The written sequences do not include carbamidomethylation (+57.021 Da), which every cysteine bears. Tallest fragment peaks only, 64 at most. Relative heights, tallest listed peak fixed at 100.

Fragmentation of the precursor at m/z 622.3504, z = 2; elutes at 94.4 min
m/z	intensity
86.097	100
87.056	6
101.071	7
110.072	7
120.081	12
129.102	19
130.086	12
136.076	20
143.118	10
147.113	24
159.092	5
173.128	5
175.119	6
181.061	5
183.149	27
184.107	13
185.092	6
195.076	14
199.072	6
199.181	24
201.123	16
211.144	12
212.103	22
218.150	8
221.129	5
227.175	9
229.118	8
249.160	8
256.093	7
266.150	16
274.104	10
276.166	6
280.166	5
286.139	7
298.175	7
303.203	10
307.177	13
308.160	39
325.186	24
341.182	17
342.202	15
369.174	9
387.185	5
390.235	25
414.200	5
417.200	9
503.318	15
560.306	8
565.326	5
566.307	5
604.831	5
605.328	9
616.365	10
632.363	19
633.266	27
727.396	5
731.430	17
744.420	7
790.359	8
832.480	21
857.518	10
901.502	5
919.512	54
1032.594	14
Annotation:
147.11	y1 +K
303.20	y3 +GV
390.24	y4 +S
503.32	y5 +I
632.36	y6 +E
731.43	y7 +V
832.48	y8 +T
919.51	y9 +S
1032.59	y10 +L
565.33	y11^2+ +P
212.10	b2 +NP
325.19	b3 +L
129.10	y1-H2O
130.09	y1-NH3
901.50	y9-H2O
195.08	b2-NH3
307.18	b3-H2O
308.16	b3-NH3
87.06	a1
184.11	a2
173.13	internal LS-CO
183.15	internal PL-CO
201.12	internal LS
211.14	internal PL
229.12	internal VE
280.17	internal PLS-H2O
298.18	internal PLS
342.20	internal VEI
387.19	internal EISG
417.20	internal STVE
86.10	imm. L/I
Best match: NPLSTVEISGVK (0.99)
Monoisotopic mass: 1242.6820 Da
Cleavages seen: 10 of 11
Taxon: Caenorhabditis elegans

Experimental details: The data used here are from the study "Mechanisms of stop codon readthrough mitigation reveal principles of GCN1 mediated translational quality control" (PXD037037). Organisms in this study: Caenorhabditis elegans and Homo sapiens. Proteolysis: trypsin. Instrument: Q Exactive HF; fragmentation: HCD.